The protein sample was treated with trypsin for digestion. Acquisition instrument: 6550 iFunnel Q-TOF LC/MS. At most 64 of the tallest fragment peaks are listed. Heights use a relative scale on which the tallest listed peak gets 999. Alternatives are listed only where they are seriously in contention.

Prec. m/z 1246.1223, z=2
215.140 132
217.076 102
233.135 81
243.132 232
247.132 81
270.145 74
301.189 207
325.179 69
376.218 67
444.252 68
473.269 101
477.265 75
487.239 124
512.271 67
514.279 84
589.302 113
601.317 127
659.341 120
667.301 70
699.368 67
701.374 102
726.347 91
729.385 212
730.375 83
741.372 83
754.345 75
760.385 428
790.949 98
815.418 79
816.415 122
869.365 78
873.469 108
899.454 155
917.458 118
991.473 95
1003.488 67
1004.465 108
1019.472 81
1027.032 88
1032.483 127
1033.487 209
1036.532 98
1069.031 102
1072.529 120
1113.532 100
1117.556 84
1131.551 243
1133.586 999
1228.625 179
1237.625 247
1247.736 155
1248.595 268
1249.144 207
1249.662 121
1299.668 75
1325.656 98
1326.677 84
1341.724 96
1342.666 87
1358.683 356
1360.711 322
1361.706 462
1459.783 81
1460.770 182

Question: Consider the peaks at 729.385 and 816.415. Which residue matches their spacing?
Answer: The observed gap, 87.030, agrees with the residue mass of serine (S), 87.032.

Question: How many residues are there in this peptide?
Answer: Peptide length = 24 residues.

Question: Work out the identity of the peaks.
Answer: 301.189 [y3 +GPK], 473.269 [y5 +AT], 659.341 [y7 +AD], 760.385 [y8 +T], 873.469 [y9 +I], 1036.532 [y10 +Y], 1133.586 [y11 +P], 1360.711 [y13 +NL], 1459.783 [y14 +V], 243.132 [b2 +IE], 601.317 [b6], 729.385 [b7 +Q], 816.415 [b8 +S], 917.458 [b9 +T], 1032.483 [b10 +D], 1131.551 [b11 +V], 1358.683 [b13 +NL], 512.271 [b5-H2O], 899.454 [b9-H2O], 1113.532 [b11-H2O], 215.140 [a2], 1237.625 [precursor-NH3^2], 1361.706 [y13 M+1]

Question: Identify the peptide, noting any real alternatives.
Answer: IELSSAQSTDVNLPYITADATGPK
P(correct): 99%

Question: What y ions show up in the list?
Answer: y3, y5, y7, y8, y9, y10, y11, y13 and y14.